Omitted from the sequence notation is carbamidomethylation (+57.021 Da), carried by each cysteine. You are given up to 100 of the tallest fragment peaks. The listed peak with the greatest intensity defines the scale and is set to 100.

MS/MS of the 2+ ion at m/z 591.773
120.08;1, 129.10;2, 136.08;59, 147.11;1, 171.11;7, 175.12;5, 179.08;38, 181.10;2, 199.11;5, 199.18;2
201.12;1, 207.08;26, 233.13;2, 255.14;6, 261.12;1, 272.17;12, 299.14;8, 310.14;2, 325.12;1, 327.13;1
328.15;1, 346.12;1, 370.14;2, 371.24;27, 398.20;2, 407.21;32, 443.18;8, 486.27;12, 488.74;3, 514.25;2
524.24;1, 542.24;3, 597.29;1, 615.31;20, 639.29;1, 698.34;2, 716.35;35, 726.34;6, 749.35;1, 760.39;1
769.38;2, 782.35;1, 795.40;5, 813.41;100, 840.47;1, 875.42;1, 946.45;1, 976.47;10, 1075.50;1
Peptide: [Carbamyl]-YYPTEDVPR
Conf.: near certain
Other candidates: -
From protein: Large ribosomal subunit protein eL6 (RPL6, Q02878); Residues: 115-123; Measured neutral mass: 1181.531 Da
Marked peaks: 136.08 imm. Y, 171.11 internal PT-CO, 175.12 y1, 179.08 a1, 181.10 internal PT-H2O, 199.11 internal PT, 207.08 b1, 233.13 internal YP-CO, 255.14 y2-NH3, 261.12 internal YP, 272.17 y2, 310.14 internal PTE-H2O, 328.15 internal PTE, 346.12 internal TED, 370.14 b2, 371.24 y3, 398.20 y7-H2O²⁺, 407.21 y7²⁺, 443.18 internal PTED, 486.27 y4, 488.74 y8²⁺, 542.24 internal PTEDV, 597.29 y5-H2O, 615.31 y5, 639.29 internal PTEDVP, 698.34 y6-H2O, 716.35 y6, 795.40 y7-H2O, 813.41 y7, 976.47 y8

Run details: Source species: Homo sapiens. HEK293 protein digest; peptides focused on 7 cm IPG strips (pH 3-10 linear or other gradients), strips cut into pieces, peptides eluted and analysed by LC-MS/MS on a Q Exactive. Sample details: run type: fraction series; strain: HEK293; material: cells; dose: 250 µg peptide; fraction: 01. The protease here was trypsin. Fragmentation technique: HCD.